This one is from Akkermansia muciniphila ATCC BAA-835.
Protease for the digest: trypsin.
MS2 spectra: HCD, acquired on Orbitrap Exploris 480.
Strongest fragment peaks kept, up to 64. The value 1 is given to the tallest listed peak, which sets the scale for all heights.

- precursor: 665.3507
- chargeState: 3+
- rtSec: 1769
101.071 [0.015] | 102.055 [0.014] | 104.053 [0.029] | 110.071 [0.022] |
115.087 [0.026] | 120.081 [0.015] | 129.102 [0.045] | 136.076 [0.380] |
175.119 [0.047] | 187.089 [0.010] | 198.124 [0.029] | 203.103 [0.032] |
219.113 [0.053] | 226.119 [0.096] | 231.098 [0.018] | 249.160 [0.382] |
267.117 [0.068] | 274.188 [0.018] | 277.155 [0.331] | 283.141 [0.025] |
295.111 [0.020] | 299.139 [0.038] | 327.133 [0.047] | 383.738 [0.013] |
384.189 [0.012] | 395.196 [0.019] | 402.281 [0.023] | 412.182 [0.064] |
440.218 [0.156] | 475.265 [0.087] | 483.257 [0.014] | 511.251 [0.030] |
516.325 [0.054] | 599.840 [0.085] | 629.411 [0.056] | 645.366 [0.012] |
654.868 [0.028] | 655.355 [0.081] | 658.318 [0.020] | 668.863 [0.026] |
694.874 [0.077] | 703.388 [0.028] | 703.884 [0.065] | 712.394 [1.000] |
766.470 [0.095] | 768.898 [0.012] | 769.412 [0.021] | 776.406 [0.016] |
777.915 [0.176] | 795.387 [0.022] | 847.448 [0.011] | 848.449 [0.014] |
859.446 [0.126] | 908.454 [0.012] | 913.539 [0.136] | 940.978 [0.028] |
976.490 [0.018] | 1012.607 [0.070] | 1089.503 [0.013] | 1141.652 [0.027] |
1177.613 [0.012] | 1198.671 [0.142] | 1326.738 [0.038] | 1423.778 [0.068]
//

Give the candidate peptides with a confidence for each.
LYYMPQGEVFHLNKVR
Confidence: very strong

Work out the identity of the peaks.
101.071	immonium Q
102.055	immonium E
104.053	immonium M
110.071	immonium H
120.081	immonium F
136.076	immonium Y
175.119	y1
198.124	int PQ-CO
226.119	int PQ
249.160	a2
267.117	int YM-CO
274.188	y2
277.155	b2
283.141	int PQG
295.111	int YM
299.139	int YY-CO
327.133	int YY
383.738	y6^2+
402.281	y3
412.182	int PQGE
440.218	b3
511.251	int PQGEV
516.325	y4
599.840	y10^2+
629.411	y5
654.868	y11-H2O^2+
655.355	y11-NH3^2+
658.318	int PQGEVF
703.388	y12-H2O^2+
703.884	y12-NH3^2+
712.394	y12^2+
766.470	y6
777.915	y13^2+
859.446	y14^2+
913.539	y7
940.978	y15^2+
1012.607	y8
1141.652	y9
1198.671	y10
1326.738	y11
1423.778	y12

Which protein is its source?
HlyD family efflux transporter periplasmic adaptor subunit (Amuc_0359, B2UMZ2), residues 314 to 329.

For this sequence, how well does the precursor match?
The theoretical m/z is 665.3487, which gives an error of +2.9 ppm.

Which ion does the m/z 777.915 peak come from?
m/z 777.915 is due to y13^2+, that is, the last 13 residues (MPQGEVFHLNKVR), charge 2+.